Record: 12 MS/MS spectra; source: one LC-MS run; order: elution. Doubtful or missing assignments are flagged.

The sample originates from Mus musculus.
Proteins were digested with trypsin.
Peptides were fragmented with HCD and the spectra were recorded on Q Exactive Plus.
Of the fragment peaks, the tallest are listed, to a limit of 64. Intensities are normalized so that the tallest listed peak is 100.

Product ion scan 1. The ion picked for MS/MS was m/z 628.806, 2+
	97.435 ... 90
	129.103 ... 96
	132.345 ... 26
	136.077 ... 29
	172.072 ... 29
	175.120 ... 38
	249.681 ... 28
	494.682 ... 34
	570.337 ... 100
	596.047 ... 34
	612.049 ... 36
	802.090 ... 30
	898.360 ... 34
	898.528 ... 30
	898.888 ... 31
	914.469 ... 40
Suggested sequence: GNNGGATDPAVQR, 90%
PTMs: none
Bond coverage: 4 of 12
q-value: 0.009
Assignments: b2 = 172.072, y1 = 175.120, y5 = 570.337, y9 = 914.469

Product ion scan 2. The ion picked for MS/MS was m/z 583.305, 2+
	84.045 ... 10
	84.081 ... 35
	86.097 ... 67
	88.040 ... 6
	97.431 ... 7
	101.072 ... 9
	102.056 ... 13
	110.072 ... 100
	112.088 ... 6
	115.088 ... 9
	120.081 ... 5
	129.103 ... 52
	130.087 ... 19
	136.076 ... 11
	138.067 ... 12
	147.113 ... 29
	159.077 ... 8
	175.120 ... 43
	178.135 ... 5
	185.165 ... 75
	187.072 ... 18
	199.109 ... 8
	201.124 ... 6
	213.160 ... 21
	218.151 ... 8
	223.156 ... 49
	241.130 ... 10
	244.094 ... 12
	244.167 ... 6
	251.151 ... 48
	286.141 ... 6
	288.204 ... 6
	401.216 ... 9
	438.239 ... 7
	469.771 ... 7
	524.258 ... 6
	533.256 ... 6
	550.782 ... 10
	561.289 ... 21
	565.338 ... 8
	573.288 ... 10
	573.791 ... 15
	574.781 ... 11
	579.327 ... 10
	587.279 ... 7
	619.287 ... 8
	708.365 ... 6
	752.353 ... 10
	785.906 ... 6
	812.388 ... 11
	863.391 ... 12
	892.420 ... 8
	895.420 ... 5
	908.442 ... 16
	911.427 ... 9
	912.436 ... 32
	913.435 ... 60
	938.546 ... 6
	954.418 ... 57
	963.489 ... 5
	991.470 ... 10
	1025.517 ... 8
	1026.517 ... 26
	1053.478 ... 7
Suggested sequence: TRAEEFTGVR, 90%
PTMs: none
Bond coverage: 5 of 9
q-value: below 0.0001
Assignments: imm. E-H2O = 84.045, imm. E = 102.056, imm. R-NH3 = 112.088, imm. F = 120.081, y1 = 175.120, b2-NH3 = 241.130, y9-NH3++ = 524.258, parent-NH3++ = 574.781, y5 = 579.327, b5 = 587.279, y6 = 708.365, b8 = 892.420, y8 = 908.442, a9 = 963.489, b9 = 991.470

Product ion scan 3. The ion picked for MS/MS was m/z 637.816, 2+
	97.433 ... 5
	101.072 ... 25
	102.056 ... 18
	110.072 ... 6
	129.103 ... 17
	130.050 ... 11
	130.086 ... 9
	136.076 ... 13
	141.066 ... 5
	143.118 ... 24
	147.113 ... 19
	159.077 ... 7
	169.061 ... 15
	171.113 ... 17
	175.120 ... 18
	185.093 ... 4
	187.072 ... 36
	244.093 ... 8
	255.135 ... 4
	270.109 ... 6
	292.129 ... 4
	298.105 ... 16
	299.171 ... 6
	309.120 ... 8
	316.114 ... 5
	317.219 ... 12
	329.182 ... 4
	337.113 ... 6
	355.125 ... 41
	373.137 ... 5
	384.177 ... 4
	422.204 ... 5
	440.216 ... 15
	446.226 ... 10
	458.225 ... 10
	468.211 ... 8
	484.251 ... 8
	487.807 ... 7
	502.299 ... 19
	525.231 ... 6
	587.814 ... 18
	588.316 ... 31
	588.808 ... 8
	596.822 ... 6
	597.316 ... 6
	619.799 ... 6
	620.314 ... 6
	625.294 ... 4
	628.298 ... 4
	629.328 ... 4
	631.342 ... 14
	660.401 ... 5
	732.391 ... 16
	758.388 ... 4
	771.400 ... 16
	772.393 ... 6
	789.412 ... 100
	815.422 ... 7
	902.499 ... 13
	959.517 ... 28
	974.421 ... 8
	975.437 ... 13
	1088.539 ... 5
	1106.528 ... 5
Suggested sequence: EGEGLGTEGQGIK, 99%
PTMs: none
Bond coverage: 9 of 12
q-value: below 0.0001
Assignments: imm. Q = 101.072, a1 = 102.056, y1-H2O = 129.103, y1-NH3 = 130.086, internal GL-CO = 143.118, y1 = 147.113, a2 = 159.077, b2-H2O = 169.061, internal GL = 171.113, b2 = 187.072, internal GEG = 244.093, b3-H2O = 298.105, internal QGI = 299.171, b3 = 316.114, y3 = 317.219, internal GLGT = 329.182, b4-H2O = 355.125, b4 = 373.137, b5-H2O = 468.211, y5 = 502.299, b6-H2O = 525.231, y6 = 631.342, y7 = 732.391, y8-H2O = 771.400, y8 = 789.412, y9 = 902.499, y10 = 959.517

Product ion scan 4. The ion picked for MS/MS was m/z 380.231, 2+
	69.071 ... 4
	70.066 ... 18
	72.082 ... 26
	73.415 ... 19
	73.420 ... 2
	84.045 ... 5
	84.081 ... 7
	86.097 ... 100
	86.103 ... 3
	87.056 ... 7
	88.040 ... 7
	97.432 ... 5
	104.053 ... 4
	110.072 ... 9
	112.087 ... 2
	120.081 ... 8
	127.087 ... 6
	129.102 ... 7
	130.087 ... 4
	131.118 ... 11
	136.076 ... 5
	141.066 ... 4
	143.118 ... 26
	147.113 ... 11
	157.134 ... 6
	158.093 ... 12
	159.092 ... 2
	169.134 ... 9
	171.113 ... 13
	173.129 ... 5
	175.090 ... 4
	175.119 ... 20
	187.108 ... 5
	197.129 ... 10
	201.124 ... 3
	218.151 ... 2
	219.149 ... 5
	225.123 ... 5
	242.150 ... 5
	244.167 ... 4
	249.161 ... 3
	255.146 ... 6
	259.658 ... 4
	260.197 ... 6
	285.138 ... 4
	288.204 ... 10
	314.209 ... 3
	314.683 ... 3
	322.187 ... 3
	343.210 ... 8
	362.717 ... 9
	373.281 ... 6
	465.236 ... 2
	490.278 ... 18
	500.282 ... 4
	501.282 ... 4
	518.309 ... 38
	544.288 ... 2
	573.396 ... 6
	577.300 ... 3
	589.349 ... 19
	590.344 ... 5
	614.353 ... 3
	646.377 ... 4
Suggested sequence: AVVFAPR, 90%
PTMs: none
Bond coverage: 4 of 6
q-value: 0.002
Assignments: imm. P = 70.066, imm. V = 72.082, imm. R-NH3 = 112.087, imm. F = 120.081, a2 = 143.118, y1-NH3 = 158.093, b2 = 171.113, y1 = 175.119, y2-NH3 = 255.146, y3 = 343.210, y4 = 490.278, y5 = 589.349

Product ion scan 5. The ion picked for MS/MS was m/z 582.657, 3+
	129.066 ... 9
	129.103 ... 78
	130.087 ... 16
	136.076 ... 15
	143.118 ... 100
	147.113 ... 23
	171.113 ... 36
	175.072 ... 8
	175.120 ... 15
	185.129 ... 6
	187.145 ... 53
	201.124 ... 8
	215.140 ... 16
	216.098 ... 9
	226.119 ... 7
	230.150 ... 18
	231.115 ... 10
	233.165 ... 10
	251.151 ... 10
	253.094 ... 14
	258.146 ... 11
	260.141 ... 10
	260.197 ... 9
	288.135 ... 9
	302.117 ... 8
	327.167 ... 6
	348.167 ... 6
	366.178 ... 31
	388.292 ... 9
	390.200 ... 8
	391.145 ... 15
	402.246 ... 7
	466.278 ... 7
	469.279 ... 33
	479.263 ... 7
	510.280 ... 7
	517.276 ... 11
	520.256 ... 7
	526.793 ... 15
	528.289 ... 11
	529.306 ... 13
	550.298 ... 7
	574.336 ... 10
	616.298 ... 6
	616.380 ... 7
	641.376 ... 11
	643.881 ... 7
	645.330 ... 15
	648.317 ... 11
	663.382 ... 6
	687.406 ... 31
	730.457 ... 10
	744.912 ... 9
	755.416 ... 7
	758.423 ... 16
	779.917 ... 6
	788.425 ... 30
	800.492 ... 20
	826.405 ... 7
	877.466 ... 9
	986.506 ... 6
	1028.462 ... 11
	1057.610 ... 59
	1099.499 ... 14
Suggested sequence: GLSSDTKPMVNLDKLK, 99%
PTMs: none
Bond coverage: 7 of 15
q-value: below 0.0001
Assignments: y1-H2O = 129.103, y1-NH3 = 130.087, a2 = 143.118, y1 = 147.113, b2 = 171.113, a3 = 230.150, b3 = 258.146, y2 = 260.197, b4-H2O = 327.167, y3 = 388.292, internal SSDT = 391.145, y9++ = 529.306, y11++ = 643.881, y13++ = 744.912, y14-NH3++ = 779.917, y14++ = 788.425, y9 = 1057.610
Likely co-fragmented peptide: RNLGSINTELQDVQR (3+, m/z 581.64): y1 = 175.120, y3 = 402.246, y4 = 517.276, b5 = 528.289, b6 = 641.376, y5 = 645.330, b7 = 755.416, y6 = 758.423

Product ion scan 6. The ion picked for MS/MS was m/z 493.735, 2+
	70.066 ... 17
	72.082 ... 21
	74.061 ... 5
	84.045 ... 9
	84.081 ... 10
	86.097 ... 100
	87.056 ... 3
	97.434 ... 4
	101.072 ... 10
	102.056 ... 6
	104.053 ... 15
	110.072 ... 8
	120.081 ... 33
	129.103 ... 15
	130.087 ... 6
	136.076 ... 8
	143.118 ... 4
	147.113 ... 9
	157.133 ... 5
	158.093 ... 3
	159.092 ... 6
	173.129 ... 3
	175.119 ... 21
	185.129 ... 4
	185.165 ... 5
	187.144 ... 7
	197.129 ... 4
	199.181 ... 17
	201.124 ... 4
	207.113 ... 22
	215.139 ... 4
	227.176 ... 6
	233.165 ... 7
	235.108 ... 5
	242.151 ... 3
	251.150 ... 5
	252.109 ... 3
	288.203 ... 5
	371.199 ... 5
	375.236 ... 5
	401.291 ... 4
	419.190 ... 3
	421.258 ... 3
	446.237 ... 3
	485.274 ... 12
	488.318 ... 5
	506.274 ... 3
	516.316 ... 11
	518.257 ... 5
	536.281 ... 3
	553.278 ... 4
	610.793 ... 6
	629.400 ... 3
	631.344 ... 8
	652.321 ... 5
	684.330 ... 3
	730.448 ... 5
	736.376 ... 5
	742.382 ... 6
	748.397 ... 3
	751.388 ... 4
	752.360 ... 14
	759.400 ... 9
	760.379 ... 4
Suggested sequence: SFSEDVFR, 99%
PTMs: none
Bond coverage: 4 of 7
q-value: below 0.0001
Assignments: imm. V = 72.082, imm. E-H2O = 84.045, imm. E = 102.056, imm. F = 120.081, y1-NH3 = 158.093, y1 = 175.119, a2 = 207.113, b2 = 235.108, y3 = 421.258, y4 = 536.281, y6 = 752.360
Likely co-fragmented peptide: LLQLVEDR (2+, m/z 493.29): b2 = 227.176, y3 = 419.190, y4 = 518.257, y5 = 631.344, y6 = 759.400

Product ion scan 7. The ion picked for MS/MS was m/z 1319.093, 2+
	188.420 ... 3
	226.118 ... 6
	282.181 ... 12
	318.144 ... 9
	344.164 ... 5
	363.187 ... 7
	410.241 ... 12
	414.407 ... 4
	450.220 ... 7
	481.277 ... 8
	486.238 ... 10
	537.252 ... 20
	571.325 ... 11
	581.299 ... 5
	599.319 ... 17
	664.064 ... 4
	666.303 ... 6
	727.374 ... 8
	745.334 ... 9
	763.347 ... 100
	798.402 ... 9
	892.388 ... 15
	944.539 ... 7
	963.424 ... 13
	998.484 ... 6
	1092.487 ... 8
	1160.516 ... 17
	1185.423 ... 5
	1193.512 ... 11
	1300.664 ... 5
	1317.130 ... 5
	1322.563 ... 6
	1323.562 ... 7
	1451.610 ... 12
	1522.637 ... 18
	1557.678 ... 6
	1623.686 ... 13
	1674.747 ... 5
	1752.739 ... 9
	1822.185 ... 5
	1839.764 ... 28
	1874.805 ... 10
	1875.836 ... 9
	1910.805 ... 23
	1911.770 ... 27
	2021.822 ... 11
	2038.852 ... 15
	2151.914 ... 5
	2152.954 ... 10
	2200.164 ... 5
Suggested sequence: GPYPALQASETAEETEAEPESSSEK, 99%
PTMs: none
Bond coverage: 18 of 24
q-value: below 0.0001
Assignments: internal PAL = 282.181, b3 = 318.144, y3 = 363.187, internal PALQ = 410.241, y4 = 450.220, internal PALQA = 481.277, b5 = 486.238, y5 = 537.252, a6 = 571.325, b6 = 599.319, y6 = 666.303, b7 = 727.374, y7-H2O = 745.334, y7 = 763.347, y8 = 892.388, y9 = 963.424, y22++ = 1160.516, y11 = 1193.512, y12 = 1322.563, y12 iso1 = 1323.562, y13 = 1451.610, y14 = 1522.637, y15 = 1623.686, b16 = 1674.747, y16 = 1752.739, y17 = 1839.764, b18 = 1874.805, y18 = 1910.805, y19-NH3 = 2021.822, y19 = 2038.852, y20 = 2151.914

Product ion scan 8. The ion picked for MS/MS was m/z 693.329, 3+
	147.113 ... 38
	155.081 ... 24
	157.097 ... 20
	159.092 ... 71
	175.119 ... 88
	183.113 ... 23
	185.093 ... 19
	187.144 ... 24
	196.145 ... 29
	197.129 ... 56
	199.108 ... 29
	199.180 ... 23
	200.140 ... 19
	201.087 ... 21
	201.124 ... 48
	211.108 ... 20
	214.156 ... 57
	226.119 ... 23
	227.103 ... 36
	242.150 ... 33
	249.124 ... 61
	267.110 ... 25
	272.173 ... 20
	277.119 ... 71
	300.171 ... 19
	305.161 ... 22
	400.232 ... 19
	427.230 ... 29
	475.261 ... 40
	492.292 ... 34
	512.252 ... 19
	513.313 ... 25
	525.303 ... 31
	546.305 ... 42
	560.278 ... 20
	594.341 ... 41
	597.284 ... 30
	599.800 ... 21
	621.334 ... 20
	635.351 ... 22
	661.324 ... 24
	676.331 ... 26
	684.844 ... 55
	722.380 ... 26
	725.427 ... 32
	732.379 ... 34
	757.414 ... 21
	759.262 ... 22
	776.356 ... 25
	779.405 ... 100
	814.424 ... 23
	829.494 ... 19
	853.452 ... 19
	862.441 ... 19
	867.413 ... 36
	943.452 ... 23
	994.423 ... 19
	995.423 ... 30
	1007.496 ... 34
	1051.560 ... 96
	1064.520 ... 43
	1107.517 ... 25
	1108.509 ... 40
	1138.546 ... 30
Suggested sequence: LTHNMVNGM[+15.9949]GPMGTEGLFR, 95%
PTMs: oxidation on M9
Bond coverage: 9 of 18
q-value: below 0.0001
Assignments: y1 = 175.119, a2 = 187.144, b2-H2O = 197.129, y2-NH3 = 305.161, y4-NH3 = 475.261, y4 = 492.292, b5 = 597.284, y5 = 621.334, y6 = 722.380, y7 = 779.405, b8 = 867.413, y9 = 1007.496, y10 = 1064.520

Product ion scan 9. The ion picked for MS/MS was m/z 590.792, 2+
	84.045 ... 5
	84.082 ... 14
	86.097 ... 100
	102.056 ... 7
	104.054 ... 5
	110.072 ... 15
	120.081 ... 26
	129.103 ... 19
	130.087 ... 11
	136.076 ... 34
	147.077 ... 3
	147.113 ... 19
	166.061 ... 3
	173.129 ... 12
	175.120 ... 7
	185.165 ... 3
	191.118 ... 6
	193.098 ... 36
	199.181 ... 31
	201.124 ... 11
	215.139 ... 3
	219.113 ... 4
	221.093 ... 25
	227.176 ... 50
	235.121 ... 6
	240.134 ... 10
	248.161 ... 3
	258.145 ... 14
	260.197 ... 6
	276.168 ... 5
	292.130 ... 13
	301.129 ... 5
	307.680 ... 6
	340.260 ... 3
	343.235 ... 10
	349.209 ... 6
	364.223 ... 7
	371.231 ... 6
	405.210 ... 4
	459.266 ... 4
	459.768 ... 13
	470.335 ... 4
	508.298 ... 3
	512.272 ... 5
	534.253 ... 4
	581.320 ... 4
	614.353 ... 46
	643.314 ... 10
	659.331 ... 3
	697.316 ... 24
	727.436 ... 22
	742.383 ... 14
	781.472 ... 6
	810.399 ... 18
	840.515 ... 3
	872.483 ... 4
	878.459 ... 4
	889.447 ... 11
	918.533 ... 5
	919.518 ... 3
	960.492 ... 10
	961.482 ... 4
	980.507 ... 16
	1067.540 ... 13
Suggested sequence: GYAFVMYTTK, 99%
PTMs: none
Bond coverage: 8 of 9
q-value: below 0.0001
Assignments: imm. K-NH3 = 84.082, imm. M = 104.054, imm. F = 120.081, y1-H2O = 129.103, y1-NH3 = 130.087, imm. Y = 136.076, y1 = 147.113, a2 = 193.098, b2 = 221.093, y2 = 248.161, b3 = 292.130, y3 = 349.209, y4 = 512.272, y5 = 643.314, y6 = 742.383, y7 = 889.447, y8 = 960.492

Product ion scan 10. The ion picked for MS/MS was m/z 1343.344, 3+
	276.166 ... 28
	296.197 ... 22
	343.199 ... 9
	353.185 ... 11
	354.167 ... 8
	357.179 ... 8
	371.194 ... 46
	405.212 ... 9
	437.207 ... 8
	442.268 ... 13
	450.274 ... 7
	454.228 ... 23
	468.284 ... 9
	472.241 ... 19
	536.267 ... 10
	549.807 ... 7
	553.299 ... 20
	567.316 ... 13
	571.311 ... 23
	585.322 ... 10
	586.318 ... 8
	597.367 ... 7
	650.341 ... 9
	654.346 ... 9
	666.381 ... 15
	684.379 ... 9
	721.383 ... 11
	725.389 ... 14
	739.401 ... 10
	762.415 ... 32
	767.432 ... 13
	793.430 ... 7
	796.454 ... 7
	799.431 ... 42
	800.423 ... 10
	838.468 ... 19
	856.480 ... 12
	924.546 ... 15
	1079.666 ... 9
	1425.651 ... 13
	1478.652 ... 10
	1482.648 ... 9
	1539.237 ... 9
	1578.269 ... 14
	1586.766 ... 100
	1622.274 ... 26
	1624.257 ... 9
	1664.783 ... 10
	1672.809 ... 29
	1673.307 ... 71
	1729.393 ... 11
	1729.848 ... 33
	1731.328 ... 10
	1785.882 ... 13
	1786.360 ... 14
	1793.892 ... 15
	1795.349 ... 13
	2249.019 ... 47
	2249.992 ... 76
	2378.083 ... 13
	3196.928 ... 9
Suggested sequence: VTIQELTAPLLTTAQAKPGETQEEEANSGEEPFIETR, 90%
PTMs: none
Bond coverage: 10 of 36
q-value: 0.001
Assignments: y2 = 276.166, b3-H2O = 296.197, internal TIQ = 343.199, internal IQE-H2O = 353.185, internal IQE = 371.194, y3 = 405.212, b4 = 442.268, internal TIQE = 472.241, b5-H2O = 553.299, b5 = 571.311, b6-H2O = 666.381, y6 = 762.415, b7-H2O = 767.432, b8-H2O = 838.468, b8 = 856.480, y13 = 1478.652, y29-NH3++ = 1578.269, y29++ = 1586.766, y30++ = 1622.274, y31++ = 1672.809, b32-H2O++ = 1673.307, y33++ = 1793.892, y20 = 2249.019

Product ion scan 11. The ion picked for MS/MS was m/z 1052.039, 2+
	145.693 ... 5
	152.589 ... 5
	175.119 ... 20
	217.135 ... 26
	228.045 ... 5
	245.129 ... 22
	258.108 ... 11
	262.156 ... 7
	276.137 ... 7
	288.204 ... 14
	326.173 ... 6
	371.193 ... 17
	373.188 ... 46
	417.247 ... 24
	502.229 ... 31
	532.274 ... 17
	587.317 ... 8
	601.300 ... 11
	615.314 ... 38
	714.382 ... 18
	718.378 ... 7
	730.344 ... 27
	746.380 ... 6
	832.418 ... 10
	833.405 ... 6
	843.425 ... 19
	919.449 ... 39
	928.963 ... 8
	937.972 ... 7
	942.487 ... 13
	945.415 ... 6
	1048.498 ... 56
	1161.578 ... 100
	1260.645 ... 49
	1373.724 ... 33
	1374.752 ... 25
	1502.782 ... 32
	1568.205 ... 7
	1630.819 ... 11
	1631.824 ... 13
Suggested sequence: LDPFQELVLESNSVDELR, 99%
PTMs: none
Bond coverage: 15 of 17
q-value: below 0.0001
Assignments: y1 = 175.119, internal PF-CO = 217.135, internal PF = 245.129, internal QE = 258.108, internal FQ = 276.137, y2 = 288.204, b3 = 326.173, internal QEL = 371.193, internal PFQ = 373.188, y3 = 417.247, internal PFQE = 502.229, y4 = 532.274, b5 = 601.300, internal PFQEL = 615.314, internal PFQELV = 714.382, y6 = 718.378, b6 = 730.344, y7 = 832.418, b7 = 843.425, y8 = 919.449, y16++ = 937.972, b8 = 942.487, y9 = 1048.498, y10 = 1161.578, y11 = 1260.645, y12 = 1373.724, y13 = 1502.782, y14 = 1630.819, y14 iso1 = 1631.824

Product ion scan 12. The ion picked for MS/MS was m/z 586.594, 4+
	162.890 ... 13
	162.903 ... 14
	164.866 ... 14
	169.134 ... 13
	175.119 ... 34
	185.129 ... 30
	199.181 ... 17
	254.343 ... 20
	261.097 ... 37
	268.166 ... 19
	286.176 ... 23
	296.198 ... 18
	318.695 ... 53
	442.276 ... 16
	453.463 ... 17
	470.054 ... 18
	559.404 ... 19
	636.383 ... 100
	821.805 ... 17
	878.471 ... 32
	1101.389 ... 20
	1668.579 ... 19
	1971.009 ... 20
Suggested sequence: LATLAALDALAQSQGLGLPPPAVR, 60%
Assignments: y1 = 175.119, b2 = 185.129, b3-H2O = 268.166, b3 = 286.176, y6++ = 318.695, y4 = 442.276, y6 = 636.383